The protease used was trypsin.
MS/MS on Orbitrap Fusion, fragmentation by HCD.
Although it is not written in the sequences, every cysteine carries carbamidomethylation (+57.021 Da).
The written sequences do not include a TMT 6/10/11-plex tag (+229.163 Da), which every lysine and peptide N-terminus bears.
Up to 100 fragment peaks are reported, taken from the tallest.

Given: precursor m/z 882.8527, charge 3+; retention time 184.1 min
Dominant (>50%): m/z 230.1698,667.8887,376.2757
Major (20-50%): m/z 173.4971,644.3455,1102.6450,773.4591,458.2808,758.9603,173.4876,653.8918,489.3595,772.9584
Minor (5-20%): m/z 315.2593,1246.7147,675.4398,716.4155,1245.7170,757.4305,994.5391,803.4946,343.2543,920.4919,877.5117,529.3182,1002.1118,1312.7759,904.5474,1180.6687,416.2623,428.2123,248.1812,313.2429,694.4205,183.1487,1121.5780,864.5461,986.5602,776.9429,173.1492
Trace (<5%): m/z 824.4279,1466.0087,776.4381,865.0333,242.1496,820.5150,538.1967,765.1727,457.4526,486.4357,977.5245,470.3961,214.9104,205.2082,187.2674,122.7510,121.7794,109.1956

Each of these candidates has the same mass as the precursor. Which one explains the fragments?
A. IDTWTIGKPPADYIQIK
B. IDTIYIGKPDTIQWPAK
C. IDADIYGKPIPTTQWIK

Option C: IDADIYGKPIPTTQWIK. Compare the matched b and y ions: 5 for A, 3 for B and 18 for C.

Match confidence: 0.99
Explained peaks: 376.2757 [y1], 489.3595 [y2], 675.4398 [y3], 803.4946 [y4], 904.5474 [y5], 1102.6450 [y7], 1312.7759 [y9], 1002.1118 [y13^2], 343.2543 [b1], 458.2808 [b2], 529.3182 [b3], 644.3455 [b4], 757.4305 [b5], 920.4919 [b6], 667.8887 [b8^2], 716.4155 [b9^2], 772.9584 [b10^2], 986.5602 [b14^2], 315.2593 [a1], 428.2123 [internal-PTTQ], 230.1698 [whole tag]